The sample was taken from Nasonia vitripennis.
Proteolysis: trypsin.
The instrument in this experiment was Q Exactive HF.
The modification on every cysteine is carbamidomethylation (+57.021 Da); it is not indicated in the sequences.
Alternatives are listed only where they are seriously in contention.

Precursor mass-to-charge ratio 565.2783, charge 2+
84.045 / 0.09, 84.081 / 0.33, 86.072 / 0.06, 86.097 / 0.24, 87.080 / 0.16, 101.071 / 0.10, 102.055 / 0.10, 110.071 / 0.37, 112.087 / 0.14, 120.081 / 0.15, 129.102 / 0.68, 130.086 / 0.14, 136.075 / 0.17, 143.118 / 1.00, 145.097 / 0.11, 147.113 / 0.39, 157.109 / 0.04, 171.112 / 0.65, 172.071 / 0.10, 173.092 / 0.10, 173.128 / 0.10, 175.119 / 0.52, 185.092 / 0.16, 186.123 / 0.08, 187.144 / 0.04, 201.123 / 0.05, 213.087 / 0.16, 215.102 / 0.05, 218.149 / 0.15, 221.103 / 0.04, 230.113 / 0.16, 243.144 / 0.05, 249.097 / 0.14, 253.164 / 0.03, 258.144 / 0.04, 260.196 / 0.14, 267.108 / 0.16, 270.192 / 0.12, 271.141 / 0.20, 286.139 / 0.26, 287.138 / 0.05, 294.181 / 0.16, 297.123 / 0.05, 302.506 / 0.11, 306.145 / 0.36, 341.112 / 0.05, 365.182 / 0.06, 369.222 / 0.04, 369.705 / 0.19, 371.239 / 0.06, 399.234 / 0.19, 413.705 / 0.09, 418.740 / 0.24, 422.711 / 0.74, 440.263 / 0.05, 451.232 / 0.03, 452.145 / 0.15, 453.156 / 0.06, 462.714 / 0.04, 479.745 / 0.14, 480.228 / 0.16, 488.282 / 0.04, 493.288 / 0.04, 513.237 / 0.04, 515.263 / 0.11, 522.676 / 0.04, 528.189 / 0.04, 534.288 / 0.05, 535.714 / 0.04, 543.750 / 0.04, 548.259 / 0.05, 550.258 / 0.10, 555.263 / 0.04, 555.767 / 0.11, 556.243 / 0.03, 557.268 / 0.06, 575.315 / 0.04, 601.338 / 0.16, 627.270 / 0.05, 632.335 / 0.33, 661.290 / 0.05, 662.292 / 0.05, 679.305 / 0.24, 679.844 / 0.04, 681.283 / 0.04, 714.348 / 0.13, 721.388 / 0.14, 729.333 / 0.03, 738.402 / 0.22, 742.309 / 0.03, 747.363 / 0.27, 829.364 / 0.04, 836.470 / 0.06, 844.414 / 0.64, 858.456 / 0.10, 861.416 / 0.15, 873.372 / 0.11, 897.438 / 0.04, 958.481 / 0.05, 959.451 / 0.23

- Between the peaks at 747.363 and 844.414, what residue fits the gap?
  The gap comes to 97.051. The residue that fits is proline (P), residue mass 97.053.

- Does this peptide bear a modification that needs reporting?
  None to report.

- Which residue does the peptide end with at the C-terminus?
  Lysine, K.

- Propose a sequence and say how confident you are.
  {"AVDPDGSGNVAK": "confident, 99%"}

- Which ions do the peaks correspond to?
  84.081: imm(K-NH3); 129.102: y(1)-H2O; 130.086: y(1)-NH3; 143.118: a(2); 147.113: y(1); 171.112: b(2); 201.123: y(2)-NH3; 218.149: y(2); 258.144: a(3); 271.141: int(GNV); 286.139: b(3); 365.182: b(4)-H2O; 413.705: y(9)-H2O^2; 422.711: y(9)^2; 480.228: y(10)^2; 488.282: y(5); 575.315: y(6); 632.335: y(7); 681.283: b(8)-H2O; 747.363: y(8); 844.414: y(9)
Probably mixed in: TAGYHNVNVR [z=2] - 173.092: b(2); 175.119: y(1); 230.113: b(3); 601.338: y(5); 738.402: y(6); 958.481: y(8)